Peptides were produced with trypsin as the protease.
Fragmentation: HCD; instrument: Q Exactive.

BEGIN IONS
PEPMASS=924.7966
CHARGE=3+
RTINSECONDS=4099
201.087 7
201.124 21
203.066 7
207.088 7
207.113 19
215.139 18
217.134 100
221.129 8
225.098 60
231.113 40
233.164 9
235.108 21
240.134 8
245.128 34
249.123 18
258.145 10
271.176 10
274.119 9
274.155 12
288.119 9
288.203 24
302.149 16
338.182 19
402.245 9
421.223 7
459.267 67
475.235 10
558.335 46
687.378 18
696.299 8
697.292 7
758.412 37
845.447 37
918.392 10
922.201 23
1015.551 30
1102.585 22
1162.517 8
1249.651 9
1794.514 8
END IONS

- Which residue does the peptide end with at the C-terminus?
  That is arginine (R).

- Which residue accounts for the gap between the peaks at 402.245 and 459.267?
  Taking the difference yields 57.022, in agreement with glycine (G), residue mass 57.021.

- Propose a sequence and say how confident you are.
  {"HSISDSSFGPFFTLFSGLSAEVGNLR": "very strong, 99%"}

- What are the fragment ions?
  201.087 AE internal; 201.124 SI internal; 203.066 SD internal; 207.088 b2-18; 207.113 SF-28 internal; 215.139 TL internal; 217.134 PF-28 internal; 221.129 FT-28 internal; 225.098 b2; 231.113 FT-18 internal; 235.108 SF internal; 240.134 SGL-18 internal; 245.128 PF internal; 249.123 FT internal; 258.145 SGL internal; 271.176 y2-17; 288.119 SAE internal; 288.203 y2; 302.149 FGP internal; 338.182 b3; 402.245 y3; 459.267 y4; 558.335 y5; 687.378 y6; 696.299 b7-18; 758.412 y7; 845.447 y8; 918.392 b9; 1015.551 y10; 1102.585 y11; 1162.517 b11; 1249.651 y12

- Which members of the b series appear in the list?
  b2, b3, b9 and b11.

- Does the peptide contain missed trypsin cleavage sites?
  No site was missed.

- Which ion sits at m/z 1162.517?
  The annotation at m/z 1162.517 is b11, which stands for the first 11 residues (HSISDSSFGPF), charge 1+.